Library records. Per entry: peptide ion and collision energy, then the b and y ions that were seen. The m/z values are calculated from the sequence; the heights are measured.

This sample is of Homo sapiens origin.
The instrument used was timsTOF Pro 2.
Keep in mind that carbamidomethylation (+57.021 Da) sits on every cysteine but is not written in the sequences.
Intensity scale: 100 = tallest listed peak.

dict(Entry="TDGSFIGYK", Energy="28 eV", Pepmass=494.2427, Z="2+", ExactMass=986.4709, mz=[217.08,310.18,361.14,367.20,480.28,621.29,627.35,714.38,771.40,841.37,886.43], abundance=[16,26,28,42,50,28,25,32,100,20,39], label=["b2","y2","b4","y3","y4","b6","y5","y6","y7","b8","y8"])

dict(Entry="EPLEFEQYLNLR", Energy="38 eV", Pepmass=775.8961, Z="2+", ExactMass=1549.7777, mz=[227.10,288.20,340.19,402.25,469.23,515.33,616.30,678.39,745.34,806.45,873.40,935.49,1036.46,1082.56,1211.61,1324.69], abundance=[49,20,20,62,40,45,53,73,35,100,22,96,17,53,8,9], label=["b2","y2","b3","y3","b4","y4","b5","y5","b6","y6","b7","y7","b8","y8","y9","y10"])

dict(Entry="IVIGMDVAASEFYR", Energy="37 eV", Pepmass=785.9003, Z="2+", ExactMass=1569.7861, mz=[213.16,326.24,338.18,383.27,485.25,514.31,614.29,629.33,701.33,728.40,772.36,799.44,843.40,942.47,1057.49,1188.54,1245.56,1358.64], abundance=[60,11,32,22,19,43,39,44,51,26,100,42,64,10,10,23,35,13], label=["b2","b3","y2","b4","y3","b5","y4","b6","y5","b7","y6","b8","y7","y8","y9","y10","y11","y12"])

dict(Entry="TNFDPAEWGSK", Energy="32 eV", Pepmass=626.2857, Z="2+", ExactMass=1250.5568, mz=[216.10,234.14,291.17,363.17,477.25,478.19,606.29,646.28,677.33,774.38,775.33,889.41,961.41,1036.47,1150.52], abundance=[38,25,55,22,30,26,29,25,38,100,29,38,8,20,6], label=["b2","y2","y3","b3","y4","b4","y5","b6","y6","y7","b7","y8","b8","y9","y10"])

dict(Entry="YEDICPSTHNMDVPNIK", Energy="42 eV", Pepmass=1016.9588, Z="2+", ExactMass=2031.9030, mz=[260.20,293.11,408.14,471.29,521.22,570.36,681.25,685.39,816.43,930.47,1103.45,1352.66,1463.56], abundance=[38,36,82,100,74,76,60,33,54,29,33,28,46], label=["y2","b2","b3","y4","b4","y5","b5","y6","y7","y8","b9","y12","b12"])

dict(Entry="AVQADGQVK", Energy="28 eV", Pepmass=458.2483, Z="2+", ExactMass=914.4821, mz=[246.18,299.17,370.21,374.24,431.26,485.24,546.29,617.33,745.38,844.45], abundance=[14,16,5,8,42,8,51,100,85,2], label=["y2","b3","b4","y3","y4","b5","y5","y6","y7","y8"])

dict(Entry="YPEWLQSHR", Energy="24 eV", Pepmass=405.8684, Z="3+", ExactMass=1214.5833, mz=[261.12,264.14,312.18,320.68,390.17,399.21,478.24,526.77,527.27,576.25,640.35,689.33,826.43,955.47], abundance=[38,39,38,100,27,42,35,39,28,9,10,27,36,33], label=["b2","y4++","y2","y5++","b3","y3","y7++","y8++","y4","b4","y5","b5","y6","y7"])